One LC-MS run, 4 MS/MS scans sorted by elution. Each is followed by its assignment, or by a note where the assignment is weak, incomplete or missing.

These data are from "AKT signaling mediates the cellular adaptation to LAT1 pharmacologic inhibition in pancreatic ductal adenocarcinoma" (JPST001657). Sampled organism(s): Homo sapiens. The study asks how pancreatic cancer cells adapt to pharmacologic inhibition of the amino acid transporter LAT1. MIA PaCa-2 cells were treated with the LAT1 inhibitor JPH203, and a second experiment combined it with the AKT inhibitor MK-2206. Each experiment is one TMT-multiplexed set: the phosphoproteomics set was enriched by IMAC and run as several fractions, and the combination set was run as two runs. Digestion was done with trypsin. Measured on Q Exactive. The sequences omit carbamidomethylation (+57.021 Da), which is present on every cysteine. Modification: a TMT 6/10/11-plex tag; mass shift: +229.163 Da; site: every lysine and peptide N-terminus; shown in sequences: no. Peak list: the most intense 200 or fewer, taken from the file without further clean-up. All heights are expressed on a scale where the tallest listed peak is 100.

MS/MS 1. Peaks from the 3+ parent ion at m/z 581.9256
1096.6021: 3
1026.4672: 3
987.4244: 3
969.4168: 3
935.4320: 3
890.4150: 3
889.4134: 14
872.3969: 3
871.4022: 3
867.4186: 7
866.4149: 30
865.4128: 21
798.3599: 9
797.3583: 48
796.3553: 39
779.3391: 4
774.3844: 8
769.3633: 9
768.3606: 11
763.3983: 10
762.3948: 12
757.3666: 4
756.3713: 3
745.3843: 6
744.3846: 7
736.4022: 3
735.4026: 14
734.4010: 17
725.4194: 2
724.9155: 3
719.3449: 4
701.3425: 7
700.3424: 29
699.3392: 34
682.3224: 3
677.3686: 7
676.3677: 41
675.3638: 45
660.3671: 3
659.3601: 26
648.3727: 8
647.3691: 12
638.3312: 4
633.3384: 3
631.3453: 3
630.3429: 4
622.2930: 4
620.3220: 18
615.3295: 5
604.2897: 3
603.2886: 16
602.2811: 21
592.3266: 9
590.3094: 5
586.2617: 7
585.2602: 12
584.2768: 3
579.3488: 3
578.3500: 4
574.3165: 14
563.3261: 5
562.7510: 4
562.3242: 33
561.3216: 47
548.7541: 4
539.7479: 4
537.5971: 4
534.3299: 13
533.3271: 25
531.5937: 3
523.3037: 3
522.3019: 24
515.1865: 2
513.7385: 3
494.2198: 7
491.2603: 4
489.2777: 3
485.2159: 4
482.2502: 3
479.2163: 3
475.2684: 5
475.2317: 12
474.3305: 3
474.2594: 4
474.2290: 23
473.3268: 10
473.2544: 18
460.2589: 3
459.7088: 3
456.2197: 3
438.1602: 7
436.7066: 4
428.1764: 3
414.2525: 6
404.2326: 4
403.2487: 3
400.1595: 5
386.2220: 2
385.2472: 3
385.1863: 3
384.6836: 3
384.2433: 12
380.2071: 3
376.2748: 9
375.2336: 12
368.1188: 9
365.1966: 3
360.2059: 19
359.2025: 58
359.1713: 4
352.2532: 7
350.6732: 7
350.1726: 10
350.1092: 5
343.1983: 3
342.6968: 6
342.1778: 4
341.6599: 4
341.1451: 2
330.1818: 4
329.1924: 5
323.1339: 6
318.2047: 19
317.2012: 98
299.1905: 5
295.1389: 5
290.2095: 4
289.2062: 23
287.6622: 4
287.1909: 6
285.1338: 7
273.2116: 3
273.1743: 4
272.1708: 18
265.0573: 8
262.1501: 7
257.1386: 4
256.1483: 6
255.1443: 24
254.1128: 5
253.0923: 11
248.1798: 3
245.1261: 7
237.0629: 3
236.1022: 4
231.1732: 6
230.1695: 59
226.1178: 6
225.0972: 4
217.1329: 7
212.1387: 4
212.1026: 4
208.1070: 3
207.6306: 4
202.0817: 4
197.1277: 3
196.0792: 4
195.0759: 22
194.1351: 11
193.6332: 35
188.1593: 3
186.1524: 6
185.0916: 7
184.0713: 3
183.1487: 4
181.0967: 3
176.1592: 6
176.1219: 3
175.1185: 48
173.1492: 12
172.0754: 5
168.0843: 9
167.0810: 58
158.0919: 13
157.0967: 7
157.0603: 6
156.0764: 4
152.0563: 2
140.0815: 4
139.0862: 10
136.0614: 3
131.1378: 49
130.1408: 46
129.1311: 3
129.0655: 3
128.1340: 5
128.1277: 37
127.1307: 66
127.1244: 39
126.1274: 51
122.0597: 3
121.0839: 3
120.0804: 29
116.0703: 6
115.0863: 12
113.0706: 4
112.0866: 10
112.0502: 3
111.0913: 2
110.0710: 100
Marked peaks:
175.1185: y1 +R
262.1501: y2 +S
375.2336: y3 +L
522.3019: y4 +F
659.3601: y5 +H
330.1818: y5++
774.3844: y6 +D
889.4134: y7 +D
1026.4672: y8 +H
513.7385: y8++
317.2012: b1 +S
404.2326: b2 +S
158.0919: y1-NH3
245.1261: y2-NH3
756.3713: y6-H2O
871.4022: y7-H2O
386.2220: b2-H2O
473.2544: b3-H3PO4
620.3220: b4-H3PO4
436.7066: b6-H3PO4++
987.4244: b7-H3PO4
494.2198: b7-H3PO4++
562.7510: b8-H3PO4++
289.2062: a1
368.1188: internal HDD
400.1595: internal FHD
515.1865: internal FHDD
110.0710: Imm-H
112.0866: Imm-R-NH3
120.0804: Imm-F
230.1695: cleaved tag
126.1274: reporter ion
127.1244: reporter ion
127.1307: reporter ion
128.1277: reporter ion
128.1340: reporter ion
129.1311: reporter ion
130.1408: reporter ion
131.1378: reporter ion
121.0839: Imm-F isotope
176.1219: y1 isotope
231.1732: cleaved tag isotope
290.2095: a1 isotope
318.2047: b1 isotope
474.2594: b3-H3PO4 isotope
523.3037: y4 isotope
660.3671: y5 isotope
890.4150: y7 isotope
Call: SSS(+79.97)FHDDHFLSR
Assignment confidence: likely
Other possibilities: SS(+79.97)SFHDDHFLSR, long shot
Positional isomers that this scan does not fully resolve.

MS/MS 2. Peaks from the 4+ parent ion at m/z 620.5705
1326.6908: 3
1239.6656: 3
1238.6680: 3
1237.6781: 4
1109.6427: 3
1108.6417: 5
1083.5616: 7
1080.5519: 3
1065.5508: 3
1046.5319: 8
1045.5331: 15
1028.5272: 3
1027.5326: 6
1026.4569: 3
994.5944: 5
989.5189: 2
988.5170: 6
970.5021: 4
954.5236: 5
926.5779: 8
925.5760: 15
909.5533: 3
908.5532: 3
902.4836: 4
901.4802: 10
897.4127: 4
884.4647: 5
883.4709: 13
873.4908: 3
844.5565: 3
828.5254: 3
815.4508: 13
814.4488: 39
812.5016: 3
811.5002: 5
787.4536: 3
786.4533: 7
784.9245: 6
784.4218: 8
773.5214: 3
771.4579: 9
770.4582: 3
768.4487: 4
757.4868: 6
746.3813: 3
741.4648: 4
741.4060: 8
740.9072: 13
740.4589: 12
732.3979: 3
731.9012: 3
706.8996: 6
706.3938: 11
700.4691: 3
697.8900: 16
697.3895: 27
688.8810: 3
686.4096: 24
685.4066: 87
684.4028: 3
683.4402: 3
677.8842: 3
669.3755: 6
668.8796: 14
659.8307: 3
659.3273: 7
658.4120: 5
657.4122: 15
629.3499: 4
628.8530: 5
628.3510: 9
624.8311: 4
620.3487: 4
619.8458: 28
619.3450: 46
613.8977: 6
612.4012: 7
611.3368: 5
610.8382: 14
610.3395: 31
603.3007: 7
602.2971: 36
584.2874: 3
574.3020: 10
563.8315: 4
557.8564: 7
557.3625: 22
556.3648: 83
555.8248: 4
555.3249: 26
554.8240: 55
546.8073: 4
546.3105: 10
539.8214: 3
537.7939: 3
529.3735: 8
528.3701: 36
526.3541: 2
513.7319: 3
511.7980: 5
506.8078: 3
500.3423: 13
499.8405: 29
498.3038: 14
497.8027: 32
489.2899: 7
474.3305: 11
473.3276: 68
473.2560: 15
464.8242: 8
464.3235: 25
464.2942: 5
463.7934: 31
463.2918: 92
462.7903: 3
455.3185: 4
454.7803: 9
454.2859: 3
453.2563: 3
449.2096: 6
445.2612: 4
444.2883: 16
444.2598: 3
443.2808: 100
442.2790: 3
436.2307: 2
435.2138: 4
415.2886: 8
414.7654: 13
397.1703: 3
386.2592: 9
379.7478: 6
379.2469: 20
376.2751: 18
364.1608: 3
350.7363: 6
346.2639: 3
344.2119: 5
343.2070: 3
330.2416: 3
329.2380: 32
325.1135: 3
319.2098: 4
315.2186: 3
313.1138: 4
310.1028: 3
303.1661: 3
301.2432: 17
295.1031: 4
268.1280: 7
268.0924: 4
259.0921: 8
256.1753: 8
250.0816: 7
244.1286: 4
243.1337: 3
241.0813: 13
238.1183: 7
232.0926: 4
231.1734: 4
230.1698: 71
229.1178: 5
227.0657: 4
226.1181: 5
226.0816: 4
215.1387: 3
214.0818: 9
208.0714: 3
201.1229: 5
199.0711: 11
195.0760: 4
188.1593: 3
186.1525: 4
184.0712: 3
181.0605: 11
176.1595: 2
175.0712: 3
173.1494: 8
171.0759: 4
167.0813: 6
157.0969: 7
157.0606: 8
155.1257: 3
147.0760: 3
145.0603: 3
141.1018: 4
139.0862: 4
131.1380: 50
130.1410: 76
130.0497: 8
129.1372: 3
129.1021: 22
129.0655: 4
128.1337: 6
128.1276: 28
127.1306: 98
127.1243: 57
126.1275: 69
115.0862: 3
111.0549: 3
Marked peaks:
376.2751: y1 +K
473.3276: y2 +P
315.2186: y3++ +R
700.4691: y4 +A
350.7363: y4++
757.4868: y5 +G
379.2469: y5++
828.5254: y6 +A
414.7654: y6++
925.5760: y7 +P
463.2918: y7++
746.3813: y12++
329.2380: b1 +V
443.2808: b2 +N
556.3648: b3 +L
685.4066: b4 +E
814.4488: b5 +E
901.4802: b6 +S
988.5170: b7 +S
1045.5331: b8 +G
455.3185: y2-H2O
612.4012: y3-NH3
683.4402: y4-NH3
740.4589: y5-NH3
811.5002: y6-NH3
908.5532: y7-NH3
454.7803: y7-NH3++
994.5944: y8-H3PO4
497.8027: y8-H3PO4++
1108.6417: y9-H3PO4
554.8240: y9-H3PO4++
1237.6781: y10-H3PO4
659.3273: y10-H2O++
668.8796: y11-H3PO4++
697.3895: y12-H3PO4++
740.9072: y13-H3PO4++
784.4218: y14-H3PO4++
883.4709: b6-H2O
970.5021: b7-H2O
1027.5326: b8-H2O
301.2432: a1
415.2886: a2
528.3701: a3
657.4122: a4
786.4533: a5
873.4908: a6
129.0655: internal AG
129.1021: internal GV-CO
145.0603: internal SG
147.0760: internal SS-CO
157.0606: internal SS-H2O
157.0969: internal GV
175.0712: internal SS
201.1229: internal VE-CO
214.0818: internal SSG-H2O
215.1387: internal LE-CO
226.1181: internal PAG
229.1178: internal VE
232.0926: internal SSG
241.0813: internal EE-H2O
243.1337: internal LE
244.1286: internal SGV
259.0921: internal EE
453.2563: internal PAGAR
230.1698: cleaved tag
126.1275: reporter ion
127.1243: reporter ion
127.1306: reporter ion
128.1276: reporter ion
128.1337: reporter ion
129.1372: reporter ion
130.1410: reporter ion
131.1380: reporter ion
231.1734: cleaved tag isotope
330.2416: b1 isotope
379.7478: y5++ isotope
444.2883: b2 isotope
463.7934: y7++ isotope
464.2942: y7++ 2nd isotope
474.3305: y2 isotope
498.3038: y8-H3PO4++ isotope
529.3735: a3 isotope
555.3249: y9-H3PO4++ isotope
555.8248: y9-H3PO4++ 2nd isotope
658.4120: a4 isotope
659.8307: y10-H2O++ isotope
669.3755: y11-H3PO4++ isotope
686.4096: b4 isotope
697.8900: y12-H3PO4++ isotope
741.4060: y13-H3PO4++ isotope
741.4648: y5-NH3 isotope
784.9245: y14-H3PO4++ isotope
787.4536: a5 isotope
812.5016: y6-NH3 isotope
815.4508: b5 isotope
902.4836: b6 isotope
909.5533: y7-NH3 isotope
926.5779: y7 isotope
989.5189: b7 isotope
1028.5272: b8-H2O isotope
1046.5319: b8 isotope
1109.6427: y9-H3PO4 isotope
Call: VNLEESSGVENS(+79.97)PAGARPK
Assignment confidence: near certain
Order not fixed by the main ion series: V9-S12

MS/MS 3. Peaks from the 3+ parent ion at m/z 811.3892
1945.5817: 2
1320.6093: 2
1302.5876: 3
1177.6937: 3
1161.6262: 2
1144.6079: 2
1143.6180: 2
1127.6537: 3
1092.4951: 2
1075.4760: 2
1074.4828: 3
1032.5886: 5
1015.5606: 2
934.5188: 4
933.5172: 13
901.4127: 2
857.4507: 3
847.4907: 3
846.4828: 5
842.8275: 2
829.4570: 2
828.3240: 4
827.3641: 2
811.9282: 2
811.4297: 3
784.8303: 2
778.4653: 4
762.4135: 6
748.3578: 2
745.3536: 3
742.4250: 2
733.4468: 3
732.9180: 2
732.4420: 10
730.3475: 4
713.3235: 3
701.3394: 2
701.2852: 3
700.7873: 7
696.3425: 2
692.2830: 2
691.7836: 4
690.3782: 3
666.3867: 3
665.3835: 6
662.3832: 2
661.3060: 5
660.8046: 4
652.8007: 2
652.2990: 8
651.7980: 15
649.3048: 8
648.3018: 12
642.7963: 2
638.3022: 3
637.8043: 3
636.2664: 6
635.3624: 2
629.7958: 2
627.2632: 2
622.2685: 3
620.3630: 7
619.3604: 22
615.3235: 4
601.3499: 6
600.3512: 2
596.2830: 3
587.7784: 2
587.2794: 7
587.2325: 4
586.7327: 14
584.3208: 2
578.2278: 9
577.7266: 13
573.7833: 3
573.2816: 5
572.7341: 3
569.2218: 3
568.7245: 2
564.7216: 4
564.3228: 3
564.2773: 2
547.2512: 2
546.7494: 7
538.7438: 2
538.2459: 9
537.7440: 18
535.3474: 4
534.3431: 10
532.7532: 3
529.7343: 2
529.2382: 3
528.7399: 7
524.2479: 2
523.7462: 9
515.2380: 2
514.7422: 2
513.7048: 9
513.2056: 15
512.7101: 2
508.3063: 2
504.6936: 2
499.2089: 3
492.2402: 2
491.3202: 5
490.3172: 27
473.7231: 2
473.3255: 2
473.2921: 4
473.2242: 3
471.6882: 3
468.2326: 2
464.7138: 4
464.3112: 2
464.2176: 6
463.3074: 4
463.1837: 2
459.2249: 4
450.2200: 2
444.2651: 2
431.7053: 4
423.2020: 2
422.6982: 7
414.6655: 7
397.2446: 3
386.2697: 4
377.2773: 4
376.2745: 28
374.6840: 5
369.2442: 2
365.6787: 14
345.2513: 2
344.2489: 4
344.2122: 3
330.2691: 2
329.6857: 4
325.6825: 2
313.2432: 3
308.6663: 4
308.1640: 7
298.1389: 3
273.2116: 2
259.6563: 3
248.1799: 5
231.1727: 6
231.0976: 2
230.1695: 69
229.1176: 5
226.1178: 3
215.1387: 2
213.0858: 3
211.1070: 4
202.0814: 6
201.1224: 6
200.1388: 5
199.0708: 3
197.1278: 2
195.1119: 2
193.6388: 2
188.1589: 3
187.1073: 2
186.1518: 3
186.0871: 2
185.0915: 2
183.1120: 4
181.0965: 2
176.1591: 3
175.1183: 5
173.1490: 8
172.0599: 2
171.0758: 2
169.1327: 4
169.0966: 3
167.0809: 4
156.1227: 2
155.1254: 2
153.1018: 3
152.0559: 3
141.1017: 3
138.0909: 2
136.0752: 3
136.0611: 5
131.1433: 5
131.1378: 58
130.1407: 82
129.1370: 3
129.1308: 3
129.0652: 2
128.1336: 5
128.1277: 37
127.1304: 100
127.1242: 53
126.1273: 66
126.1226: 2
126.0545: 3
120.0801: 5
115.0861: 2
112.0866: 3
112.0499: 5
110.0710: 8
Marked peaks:
376.2745: y1 +K
490.3172: y2 +N
619.3604: y3 +E
732.4420: y4 +L
846.4828: y5 +N
933.5172: y6 +S
1032.5886: y7 +V
1161.6262: y8 +E
386.2697: b1 +R
193.6388: b1++
828.3240: b4 +CS(+79.97)D
414.6655: b4++
471.6882: b5++ +N
586.7327: b7++ +TE
636.2664: b8++ +V
700.7873: b9++ +E
473.2921: y2-NH3
601.3499: y3-H2O
829.4570: y5-NH3
1015.5606: y7-NH3
1143.6180: y8-H2O
1144.6079: y8-NH3
615.3235: b3-H3PO4
308.1640: b3-H3PO4++
730.3475: b4-H3PO4
365.6787: b4-H3PO4++
422.6982: b5-H3PO4++
473.2242: b6-H3PO4++
513.2056: b6-H2O++
1074.4828: b7-H3PO4
537.7440: b7-H3PO4++
577.7266: b7-H2O++
587.2794: b8-H3PO4++
627.2632: b8-H2O++
1302.5876: b9-H3PO4
651.7980: b9-H3PO4++
691.7836: b9-H2O++
701.3394: b10-H3PO4++
784.8303: b11-H2O++
169.0966: internal VS-H2O
187.1073: internal VS
201.1224: internal EV-CO
202.0814: internal SN
211.1070: internal EV-H2O
213.0858: internal TE-H2O
229.1176: internal EV
231.0976: internal TE
112.0866: Imm-R-NH3
230.1695: cleaved tag
126.1226: reporter ion
126.1273: reporter ion
127.1242: reporter ion
127.1304: reporter ion
128.1277: reporter ion
128.1336: reporter ion
129.1308: reporter ion
129.1370: reporter ion
130.1407: reporter ion
131.1378: reporter ion
131.1433: reporter ion
231.1727: cleaved tag isotope
308.6663: b3-H3PO4++ isotope
377.2773: y1 isotope
423.2020: b5-H3PO4++ isotope
473.7231: b6-H3PO4++ isotope
491.3202: y2 isotope
513.7048: b6-H2O++ isotope
538.2459: b7-H3PO4++ isotope
538.7438: b7-H3PO4++ 2nd isotope
578.2278: b7-H2O++ isotope
587.2325: b7++ isotope
587.7784: b8-H3PO4++ isotope
620.3630: y3 isotope
652.2990: b9-H3PO4++ isotope
652.8007: b9-H3PO4++ 2nd isotope
692.2830: b9-H2O++ isotope
701.2852: b9++ isotope
733.4468: y4 isotope
847.4907: y5 isotope
934.5188: y6 isotope
Call: RCS(+79.97)DNTEVEVSNLENK
Assignment confidence: near certain
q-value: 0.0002; Order not fixed by the main ion series: C2-D4, T6-E7

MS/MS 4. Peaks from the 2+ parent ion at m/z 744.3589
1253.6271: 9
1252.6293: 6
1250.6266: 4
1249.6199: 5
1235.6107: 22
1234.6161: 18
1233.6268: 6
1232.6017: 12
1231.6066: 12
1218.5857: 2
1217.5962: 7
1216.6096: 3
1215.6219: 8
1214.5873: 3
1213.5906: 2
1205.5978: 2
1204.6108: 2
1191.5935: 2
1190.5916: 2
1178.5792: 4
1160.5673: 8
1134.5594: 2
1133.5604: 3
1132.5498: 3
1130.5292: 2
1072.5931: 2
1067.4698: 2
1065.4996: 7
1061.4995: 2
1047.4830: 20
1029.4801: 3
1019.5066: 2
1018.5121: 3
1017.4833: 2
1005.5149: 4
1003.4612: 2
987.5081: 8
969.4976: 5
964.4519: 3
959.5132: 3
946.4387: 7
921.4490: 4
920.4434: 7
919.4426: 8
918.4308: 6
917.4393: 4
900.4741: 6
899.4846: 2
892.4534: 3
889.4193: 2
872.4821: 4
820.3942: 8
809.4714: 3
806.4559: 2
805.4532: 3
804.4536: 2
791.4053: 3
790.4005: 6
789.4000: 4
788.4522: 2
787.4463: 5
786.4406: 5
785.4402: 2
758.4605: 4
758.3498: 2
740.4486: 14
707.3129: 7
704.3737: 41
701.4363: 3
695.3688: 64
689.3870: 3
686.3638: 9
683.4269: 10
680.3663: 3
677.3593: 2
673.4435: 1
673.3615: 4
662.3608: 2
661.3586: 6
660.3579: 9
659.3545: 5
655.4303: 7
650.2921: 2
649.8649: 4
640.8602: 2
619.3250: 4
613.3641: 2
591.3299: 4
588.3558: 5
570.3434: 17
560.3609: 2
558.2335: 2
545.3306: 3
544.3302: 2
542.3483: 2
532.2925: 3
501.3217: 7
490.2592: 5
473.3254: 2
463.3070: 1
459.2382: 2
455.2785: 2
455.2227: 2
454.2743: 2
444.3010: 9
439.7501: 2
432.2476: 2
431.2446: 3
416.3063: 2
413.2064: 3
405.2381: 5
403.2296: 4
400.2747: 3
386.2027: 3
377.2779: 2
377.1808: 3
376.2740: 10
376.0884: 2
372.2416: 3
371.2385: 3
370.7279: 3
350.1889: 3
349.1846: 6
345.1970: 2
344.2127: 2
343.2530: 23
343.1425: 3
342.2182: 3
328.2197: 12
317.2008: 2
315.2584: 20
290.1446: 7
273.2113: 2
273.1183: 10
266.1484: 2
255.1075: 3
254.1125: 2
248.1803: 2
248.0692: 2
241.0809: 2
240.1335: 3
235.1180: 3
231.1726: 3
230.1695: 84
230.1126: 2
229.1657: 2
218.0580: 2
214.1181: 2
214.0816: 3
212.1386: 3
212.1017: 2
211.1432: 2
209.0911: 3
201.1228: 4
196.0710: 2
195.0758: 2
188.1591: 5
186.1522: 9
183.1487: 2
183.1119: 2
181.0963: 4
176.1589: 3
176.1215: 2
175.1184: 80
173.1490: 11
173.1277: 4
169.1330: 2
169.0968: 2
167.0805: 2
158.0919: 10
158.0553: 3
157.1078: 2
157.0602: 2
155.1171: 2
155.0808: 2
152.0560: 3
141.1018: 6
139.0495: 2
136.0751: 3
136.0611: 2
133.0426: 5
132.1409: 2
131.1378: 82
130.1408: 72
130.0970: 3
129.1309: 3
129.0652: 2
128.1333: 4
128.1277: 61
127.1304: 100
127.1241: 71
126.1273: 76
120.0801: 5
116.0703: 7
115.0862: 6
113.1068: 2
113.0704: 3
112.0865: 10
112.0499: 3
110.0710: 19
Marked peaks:
175.1184: y1 +R
290.1446: y2 +D
403.2296: y3 +I
490.2592: y4 +S
650.2921: y5 +C
707.3129: y6 +G
820.3942: y7 +L
343.2530: b1 +L
444.3010: b2 +T
501.3217: b3 +G
157.1078: y1-H2O
158.0919: y1-NH3
273.1183: y2-NH3
386.2027: y3-NH3
889.4193: y8-H3PO4
946.4387: y9-H3PO4
1047.4830: y10-H3PO4
570.3434: b4-H3PO4
683.4269: b5-H3PO4
740.4486: b6-H3PO4
900.4741: b7-H3PO4
987.5081: b8-H3PO4
1067.4698: b8-H2O
1215.6219: b10-H3PO4
315.2584: a1
416.3063: a2
473.3254: a3
695.3688: parent-H3PO4++
112.0865: Imm-R-NH3
133.0426: Imm-C(cam)
230.1695: cleaved tag
126.1273: reporter ion
127.1241: reporter ion
127.1304: reporter ion
128.1277: reporter ion
128.1333: reporter ion
129.1309: reporter ion
130.1408: reporter ion
131.1378: reporter ion
132.1409: reporter ion isotope
176.1215: y1 isotope
231.1726: cleaved tag isotope
Call: LTGS(+79.97)LGCSIDR
Assignment confidence: near certain
Order not fixed by the main ion series: none